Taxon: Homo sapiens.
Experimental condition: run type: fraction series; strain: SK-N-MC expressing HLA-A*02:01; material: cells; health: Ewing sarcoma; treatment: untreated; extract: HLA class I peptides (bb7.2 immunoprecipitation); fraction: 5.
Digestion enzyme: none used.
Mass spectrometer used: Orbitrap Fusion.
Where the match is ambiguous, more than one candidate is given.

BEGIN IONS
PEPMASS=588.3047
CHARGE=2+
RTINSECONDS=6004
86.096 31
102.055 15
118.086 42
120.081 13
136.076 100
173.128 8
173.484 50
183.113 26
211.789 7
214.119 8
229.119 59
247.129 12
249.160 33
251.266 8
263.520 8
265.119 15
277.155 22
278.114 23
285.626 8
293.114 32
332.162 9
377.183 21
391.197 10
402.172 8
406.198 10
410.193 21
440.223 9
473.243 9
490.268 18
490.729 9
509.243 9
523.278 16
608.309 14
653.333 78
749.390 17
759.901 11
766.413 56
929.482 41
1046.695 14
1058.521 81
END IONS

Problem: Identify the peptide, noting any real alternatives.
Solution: YIYNVLYEV
Assignment confidence: 99%

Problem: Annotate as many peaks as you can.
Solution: y1 = 118.09, y2 = 247.13, y3 = 410.19, y4 = 523.28, b2 = 277.16, b3 = 440.22, b5 = 653.33, b6 = 766.41, b7 = 929.48, b8 = 1058.52, y2-H2O = 229.12, b6-NH3 = 749.39, a2 = 249.16, internal NV = 214.12, internal YE-CO = 265.12, internal YN = 278.11, internal YE = 293.11, internal YNV = 377.18, internal IYN = 391.20, internal LYE = 406.20, internal IYNV = 490.27, L/I immonium = 86.10, E immonium = 102.06, Y immonium = 136.08